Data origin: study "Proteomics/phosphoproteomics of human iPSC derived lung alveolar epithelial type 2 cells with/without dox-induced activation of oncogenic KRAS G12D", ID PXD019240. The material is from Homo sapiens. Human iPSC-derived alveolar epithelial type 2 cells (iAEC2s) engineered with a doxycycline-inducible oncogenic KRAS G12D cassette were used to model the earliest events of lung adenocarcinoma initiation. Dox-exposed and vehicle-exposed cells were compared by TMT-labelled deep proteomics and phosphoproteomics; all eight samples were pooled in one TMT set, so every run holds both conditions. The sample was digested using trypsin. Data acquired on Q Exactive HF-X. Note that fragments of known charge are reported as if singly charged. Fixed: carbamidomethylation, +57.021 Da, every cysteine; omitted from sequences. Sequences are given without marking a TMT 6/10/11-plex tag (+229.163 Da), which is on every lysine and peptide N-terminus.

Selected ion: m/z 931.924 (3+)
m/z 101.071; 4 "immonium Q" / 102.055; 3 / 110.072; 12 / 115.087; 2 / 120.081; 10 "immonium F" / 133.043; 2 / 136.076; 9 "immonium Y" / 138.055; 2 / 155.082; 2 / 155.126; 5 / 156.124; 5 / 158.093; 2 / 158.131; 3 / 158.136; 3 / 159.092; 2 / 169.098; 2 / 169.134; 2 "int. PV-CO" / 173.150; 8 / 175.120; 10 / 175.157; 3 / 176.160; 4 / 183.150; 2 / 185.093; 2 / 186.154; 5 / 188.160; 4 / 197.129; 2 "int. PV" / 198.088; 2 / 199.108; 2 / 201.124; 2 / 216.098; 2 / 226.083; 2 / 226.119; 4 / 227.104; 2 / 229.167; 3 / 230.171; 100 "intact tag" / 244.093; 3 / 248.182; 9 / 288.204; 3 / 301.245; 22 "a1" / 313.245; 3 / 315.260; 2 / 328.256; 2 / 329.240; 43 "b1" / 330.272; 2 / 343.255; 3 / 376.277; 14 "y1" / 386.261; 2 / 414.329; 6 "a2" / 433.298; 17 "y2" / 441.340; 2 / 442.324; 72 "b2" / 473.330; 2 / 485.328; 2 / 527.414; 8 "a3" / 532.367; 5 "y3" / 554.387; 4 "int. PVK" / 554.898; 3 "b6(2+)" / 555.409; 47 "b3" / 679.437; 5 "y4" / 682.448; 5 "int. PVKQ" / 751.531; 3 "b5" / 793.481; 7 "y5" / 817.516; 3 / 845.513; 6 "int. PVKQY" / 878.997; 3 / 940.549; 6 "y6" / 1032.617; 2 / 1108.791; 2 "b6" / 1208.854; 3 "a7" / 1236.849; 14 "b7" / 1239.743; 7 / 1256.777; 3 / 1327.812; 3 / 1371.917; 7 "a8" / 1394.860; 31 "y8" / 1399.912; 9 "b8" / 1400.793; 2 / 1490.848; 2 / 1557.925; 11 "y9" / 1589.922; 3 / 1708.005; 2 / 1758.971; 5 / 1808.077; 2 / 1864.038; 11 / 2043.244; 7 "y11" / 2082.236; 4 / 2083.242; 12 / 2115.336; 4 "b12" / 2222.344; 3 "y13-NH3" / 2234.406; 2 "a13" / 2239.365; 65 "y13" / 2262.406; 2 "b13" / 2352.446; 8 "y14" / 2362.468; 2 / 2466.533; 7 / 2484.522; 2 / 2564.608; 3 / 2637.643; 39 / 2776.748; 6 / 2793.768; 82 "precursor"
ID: VLIPVKQYPKFNFVGK
ID confidence: almost certain
Modifications: only the fixed ones
Chemical formula: C125[13C]16H225N25[15N]4O28
Calculated monoisotopic mass: 2792.7492 Da
Bonds covered: 13 of 15
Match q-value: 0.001
Residues the ladder does not order: P4-V5, P9-K10